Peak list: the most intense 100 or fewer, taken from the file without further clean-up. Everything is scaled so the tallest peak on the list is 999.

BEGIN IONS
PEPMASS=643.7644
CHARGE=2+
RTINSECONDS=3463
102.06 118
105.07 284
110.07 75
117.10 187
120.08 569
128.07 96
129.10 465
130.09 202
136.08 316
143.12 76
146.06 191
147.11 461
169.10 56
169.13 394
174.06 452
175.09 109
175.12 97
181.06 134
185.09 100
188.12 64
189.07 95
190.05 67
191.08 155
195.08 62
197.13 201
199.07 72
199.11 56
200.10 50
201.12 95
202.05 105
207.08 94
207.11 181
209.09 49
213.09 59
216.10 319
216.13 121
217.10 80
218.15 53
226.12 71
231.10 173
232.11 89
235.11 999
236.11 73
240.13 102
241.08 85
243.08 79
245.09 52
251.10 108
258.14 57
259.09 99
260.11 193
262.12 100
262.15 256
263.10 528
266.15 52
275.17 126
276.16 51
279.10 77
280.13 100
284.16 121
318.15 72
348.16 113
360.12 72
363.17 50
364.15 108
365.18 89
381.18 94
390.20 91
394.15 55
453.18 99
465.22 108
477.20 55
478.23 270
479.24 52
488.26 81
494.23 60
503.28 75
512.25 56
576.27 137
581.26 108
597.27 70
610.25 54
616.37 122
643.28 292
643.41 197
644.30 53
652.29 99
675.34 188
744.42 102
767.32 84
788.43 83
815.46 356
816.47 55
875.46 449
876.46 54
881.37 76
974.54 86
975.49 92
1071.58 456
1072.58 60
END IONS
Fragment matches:
147.11,y1+
276.16,y2+
494.23,y3+
581.26,y4+
652.29,y5+
767.32,y6+
881.37,y7+
259.09,b2+
129.10,y1-H2O+
130.09,y1-NH3+
258.14,y2-H2O+
477.20,y3-NH3+
241.08,b2-H2O+
102.06,a1+
231.10,a2+
120.08,Imm-F
Leading candidate: EEFNDASW[Dioxidation]EK
Estimated probability: 0.75
Close rivals: something unlisted [0.25]
Neutral mass: 1285.514 Da

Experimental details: Species listed for the study: Caenorhabditis elegans and Homo sapiens. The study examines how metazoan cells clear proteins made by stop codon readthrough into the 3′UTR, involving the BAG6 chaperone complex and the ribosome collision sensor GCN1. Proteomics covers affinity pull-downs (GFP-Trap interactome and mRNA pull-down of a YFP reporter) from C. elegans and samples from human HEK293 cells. The proteins had been digested by trypsin. Measured on Q Exactive HF (HCD).